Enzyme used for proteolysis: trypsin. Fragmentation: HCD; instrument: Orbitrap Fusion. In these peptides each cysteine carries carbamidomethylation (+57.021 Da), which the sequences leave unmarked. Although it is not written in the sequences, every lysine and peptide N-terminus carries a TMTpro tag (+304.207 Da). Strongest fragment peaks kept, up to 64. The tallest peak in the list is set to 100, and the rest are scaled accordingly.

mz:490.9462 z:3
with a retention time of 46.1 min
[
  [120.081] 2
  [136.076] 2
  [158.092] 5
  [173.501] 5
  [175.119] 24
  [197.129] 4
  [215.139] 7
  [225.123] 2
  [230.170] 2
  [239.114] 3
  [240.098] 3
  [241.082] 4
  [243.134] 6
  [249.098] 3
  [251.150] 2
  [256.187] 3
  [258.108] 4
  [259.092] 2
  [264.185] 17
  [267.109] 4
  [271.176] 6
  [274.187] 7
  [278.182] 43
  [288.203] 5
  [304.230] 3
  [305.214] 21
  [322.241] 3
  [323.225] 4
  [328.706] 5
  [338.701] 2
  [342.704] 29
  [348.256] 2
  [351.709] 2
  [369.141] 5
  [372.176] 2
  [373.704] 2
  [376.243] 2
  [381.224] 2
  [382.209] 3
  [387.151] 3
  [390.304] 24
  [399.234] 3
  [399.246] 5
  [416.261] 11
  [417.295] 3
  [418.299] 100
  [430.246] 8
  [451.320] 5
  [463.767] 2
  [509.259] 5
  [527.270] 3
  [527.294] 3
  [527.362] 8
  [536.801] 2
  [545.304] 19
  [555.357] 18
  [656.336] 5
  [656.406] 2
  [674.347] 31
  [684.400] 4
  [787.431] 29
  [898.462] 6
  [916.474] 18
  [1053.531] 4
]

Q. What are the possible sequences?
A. LHELEEQLR
How sure: confident
Alternative assignments: n/a

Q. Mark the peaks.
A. y1-NH3 158.092, y1 175.119, int(EL-CO) 215.139, int(EL-H2O) 225.123, int(HE-CO) 239.114, int(EQ-H2O) 240.098, int(EE-H2O) 241.082, int(EL) 243.134, int(HE-H2O) 249.098, int(EQ) 258.108, int(EE) 259.092, int(HE) 267.109, y2-NH3 271.176, b2++ 278.182, y2 288.203, cleaved tag 305.214, b3++ 342.704, int(EEQ-H2O) 369.141, int(ELE) 372.176, int(EEQ) 387.151, a1 390.304, y3-NH3 399.234, b4++ 399.246, y3 416.261, b1 418.299, b5++ 463.767, y8++ 527.270, y4-H2O 527.294, a2 527.362, y4 545.304, b2 555.357, y5-H2O 656.336, a3 656.406, y5 674.347, b3 684.400, y6 787.431, y7-H2O 898.462, y7 916.474, y8 1053.531

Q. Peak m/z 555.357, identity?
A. Identity of m/z 555.357: b2 - the first 2 residues (LH), charge 1+.

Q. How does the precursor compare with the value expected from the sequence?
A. m/z calculated: 490.9460. Resulting error: +0.3 ppm.

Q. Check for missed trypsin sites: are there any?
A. None present.